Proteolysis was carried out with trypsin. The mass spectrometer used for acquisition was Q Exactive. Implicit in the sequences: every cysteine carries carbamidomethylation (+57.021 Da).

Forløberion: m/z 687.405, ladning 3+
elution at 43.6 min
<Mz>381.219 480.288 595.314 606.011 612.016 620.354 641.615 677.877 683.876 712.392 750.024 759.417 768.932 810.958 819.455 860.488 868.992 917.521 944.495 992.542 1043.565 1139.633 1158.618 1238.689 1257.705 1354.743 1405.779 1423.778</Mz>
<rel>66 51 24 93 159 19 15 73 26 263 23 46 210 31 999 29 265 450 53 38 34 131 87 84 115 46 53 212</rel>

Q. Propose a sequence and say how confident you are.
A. LIPVTLGQVFQRIDVFSK
How sure: 0.99
Other candidates: nothing close

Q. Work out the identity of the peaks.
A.
381.219	y3
480.288	y4
595.314	y5
612.016	y16+++
683.876	y11++
712.392	y12++
768.932	y13++
810.958	y14-NH3++
819.455	y14++
860.488	y15-NH3++
868.992	y15++
917.521	y16++
992.542	y8
1139.633	y9
1238.689	y10
1405.779	y12-H2O
1423.778	y12